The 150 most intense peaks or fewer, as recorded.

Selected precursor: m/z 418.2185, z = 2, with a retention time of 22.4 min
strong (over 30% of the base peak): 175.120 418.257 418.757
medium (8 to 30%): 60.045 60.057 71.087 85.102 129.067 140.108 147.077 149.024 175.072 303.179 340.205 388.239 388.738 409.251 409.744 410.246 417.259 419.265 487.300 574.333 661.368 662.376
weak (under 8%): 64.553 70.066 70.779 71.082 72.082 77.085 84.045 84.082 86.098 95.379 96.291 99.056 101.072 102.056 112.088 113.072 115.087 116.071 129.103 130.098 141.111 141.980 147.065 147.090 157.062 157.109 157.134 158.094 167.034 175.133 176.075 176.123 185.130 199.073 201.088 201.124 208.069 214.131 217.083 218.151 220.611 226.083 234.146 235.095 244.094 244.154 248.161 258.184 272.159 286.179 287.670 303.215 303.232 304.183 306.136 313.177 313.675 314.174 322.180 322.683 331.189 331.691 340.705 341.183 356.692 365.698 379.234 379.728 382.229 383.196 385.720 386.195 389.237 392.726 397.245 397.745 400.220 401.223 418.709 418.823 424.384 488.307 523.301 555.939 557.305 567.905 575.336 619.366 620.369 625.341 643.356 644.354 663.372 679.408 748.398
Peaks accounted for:
y1: 175.120
y2: 303.179
y3: 487.300
y4: 574.333
y4^2+: 287.670
y5: 661.368
y5^2+: 331.189
y6: 748.398
b2: 175.072
y1-H2O: 157.109
y1-NH3: 158.094
y4-NH3: 557.305
y5-H2O: 643.356
y5-H2O^2+: 322.180
y6-H2O^2+: 365.698
b2-H2O: 157.062
b3-H2O: 244.094
a1: 60.045
a2: 147.077
SK[Propionyl]Q internal: 400.220
imm(Q-NH3): 84.045
imm(Q): 101.072
imm(R-NH3): 112.088
b2 13C: 176.075
y1 13C: 176.123
y2 13C: 304.183
y5-H2O^2+ 13C: 322.683
y5^2+ 13C: 331.691
y3 13C: 488.307
y4 13C: 575.336
y5 13C: 662.376
Interpretation: SSSSK[Propionyl]QR (fairly high)
Elemental formula: C32H58N12O14
Calculated monoisotopic mass: 834.4195 Da
Explained intensity: 30%
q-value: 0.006
Protein: Protein canopy homolog 3 (CNPY3, Q9BT09)
Location: 240-246
Residues whose order the peaks leave open: none

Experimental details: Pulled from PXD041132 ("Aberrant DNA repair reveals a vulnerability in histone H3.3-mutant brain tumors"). Source species: Homo sapiens. The sample: strain: U2OS; material: cells (histone gel bands from total extract). Protein digestion was performed with trypsin. Recorded with HCD fragmentation (instrument: Q Exactive HF).